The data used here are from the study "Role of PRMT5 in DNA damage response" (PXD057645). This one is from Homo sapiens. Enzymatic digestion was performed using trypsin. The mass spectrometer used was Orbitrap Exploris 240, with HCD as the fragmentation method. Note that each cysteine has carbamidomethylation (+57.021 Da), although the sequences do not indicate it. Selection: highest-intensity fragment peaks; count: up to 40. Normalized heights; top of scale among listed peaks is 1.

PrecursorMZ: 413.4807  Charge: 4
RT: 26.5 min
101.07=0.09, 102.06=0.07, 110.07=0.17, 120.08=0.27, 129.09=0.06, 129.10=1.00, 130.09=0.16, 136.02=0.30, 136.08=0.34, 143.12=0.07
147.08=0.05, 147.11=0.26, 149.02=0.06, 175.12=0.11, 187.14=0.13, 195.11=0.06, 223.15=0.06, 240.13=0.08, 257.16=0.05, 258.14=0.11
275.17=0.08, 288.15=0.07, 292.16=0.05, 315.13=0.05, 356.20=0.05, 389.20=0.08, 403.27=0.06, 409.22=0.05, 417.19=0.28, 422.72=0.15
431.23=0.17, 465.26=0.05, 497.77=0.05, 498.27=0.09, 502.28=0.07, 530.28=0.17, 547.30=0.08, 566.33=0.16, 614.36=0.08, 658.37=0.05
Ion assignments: 101.07 is imm Q; 102.06 is imm E; 129.10 is y_1-H2O; 130.09 is y_1-NH3; 136.08 is imm Y; 147.11 is y_1; 257.16 is y_2-H2O; 258.14 is y_2-NH3; 275.17 is y_2; 288.15 is b_2; 315.13 is int ADQ; 356.20 is b_6-H2O++; 389.20 is a_3; 403.27 is y_3; 409.22 is precursor-NH3++++; 417.19 is b_3; 422.72 is b_7++; 502.28 is a_4; 530.28 is b_4; 566.33 is y_4; 658.37 is b_5
Peptide call: RMELKADQLYKQK
Estimated probability: 0.99
Runners-up: -
Modifications: none; Elemental formula: C72H123N21O21S; Calculated mass: 1649.8923 Da; Mass error: +0.8 ppm; Explained intensity: 63%; Backbone bonds with an ion: 9 of 12; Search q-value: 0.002; Order not shown by the fragments: R1-M2, A6-D7, Q8-L9